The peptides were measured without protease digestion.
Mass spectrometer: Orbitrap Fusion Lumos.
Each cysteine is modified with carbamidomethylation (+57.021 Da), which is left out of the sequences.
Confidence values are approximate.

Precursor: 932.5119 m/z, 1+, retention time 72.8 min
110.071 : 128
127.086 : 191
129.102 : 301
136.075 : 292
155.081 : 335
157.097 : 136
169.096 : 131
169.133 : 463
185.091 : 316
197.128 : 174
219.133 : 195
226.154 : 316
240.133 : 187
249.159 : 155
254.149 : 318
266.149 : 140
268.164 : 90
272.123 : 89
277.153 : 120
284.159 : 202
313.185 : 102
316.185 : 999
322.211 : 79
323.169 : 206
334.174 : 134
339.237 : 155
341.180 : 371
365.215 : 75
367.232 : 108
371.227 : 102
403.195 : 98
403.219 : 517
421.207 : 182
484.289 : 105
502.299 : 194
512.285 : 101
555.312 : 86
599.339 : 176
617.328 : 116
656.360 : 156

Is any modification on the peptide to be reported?
No.

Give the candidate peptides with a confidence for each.
YLGPVSPSL
Posterior probability: 98%
Could also be: none

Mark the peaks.
219.133 is y2+, 316.185 is y3+, 403.219 is y4+, 599.339 is y6+, 656.360 is y7+, 277.153 is b2+, 334.174 is b3+, 617.328 is b6+, 512.285 is b5-H2O+, 249.159 is a2+, 254.149 is internal GPV, 266.149 is internal PVS-H2O, 268.164 is internal LGP, 272.123 is internal SPS, 284.159 is internal PVS, 341.180 is internal GPVS, 367.232 is internal LGPV, 136.075 is immonium Y